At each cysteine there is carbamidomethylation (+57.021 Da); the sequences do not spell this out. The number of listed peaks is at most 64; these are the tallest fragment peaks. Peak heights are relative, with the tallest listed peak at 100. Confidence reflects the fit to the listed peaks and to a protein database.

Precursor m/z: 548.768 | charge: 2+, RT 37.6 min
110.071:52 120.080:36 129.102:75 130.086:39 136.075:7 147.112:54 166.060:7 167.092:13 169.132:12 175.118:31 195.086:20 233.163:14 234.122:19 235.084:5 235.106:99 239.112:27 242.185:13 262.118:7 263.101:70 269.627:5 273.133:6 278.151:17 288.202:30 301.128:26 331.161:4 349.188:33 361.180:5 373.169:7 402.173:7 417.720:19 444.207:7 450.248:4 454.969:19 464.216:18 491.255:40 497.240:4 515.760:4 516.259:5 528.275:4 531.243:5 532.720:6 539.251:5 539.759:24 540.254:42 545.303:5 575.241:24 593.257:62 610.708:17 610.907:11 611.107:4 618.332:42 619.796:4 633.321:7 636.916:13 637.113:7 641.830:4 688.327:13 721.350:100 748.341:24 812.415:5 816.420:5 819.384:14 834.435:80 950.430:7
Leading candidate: N(deam)FLKEDAMK
Confidence in the match: very strong
Modified residues: deamidation on N1
Chemical formula: C48H77N11O16S
Monoisotopic mass: 1095.5270 Da
Intensity explained: 66%
Bonds covered: 8 of 8
Protein: MHC class I polypeptide-related sequence A (MICA, Q29983)
Position in protein: 167-175
Taxon: Homo sapiens
Measured neutral mass: 1095.521 Da
Order not shown by the fragments: none
Fragment ions:
- 120.080: imm. F
- 129.102: y1-H2O
- 130.086: y1-NH3
- 147.112: y1
- 235.106: a2
- 242.185: int(LK)
- 263.101: b2
- 278.151: y2
- 349.188: y3
- 361.180: y6^2
- 373.169: int(KED)
- 417.720: y7^2
- 444.207: int(KEDA)
- 464.216: y4
- 491.255: y8^2
- 539.759: parent-H2O^2
- 540.254: parent-NH3^2
- 575.241: y5-H2O
- 593.257: y5
- 633.321: b5
- 721.350: y6
- 748.341: b6
- 816.420: y7-H2O
- 819.384: b7
- 834.435: y7
- 950.430: b8

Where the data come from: The origin of the sample is Homo sapiens. Digest: trypsin. Fragmented using HCD.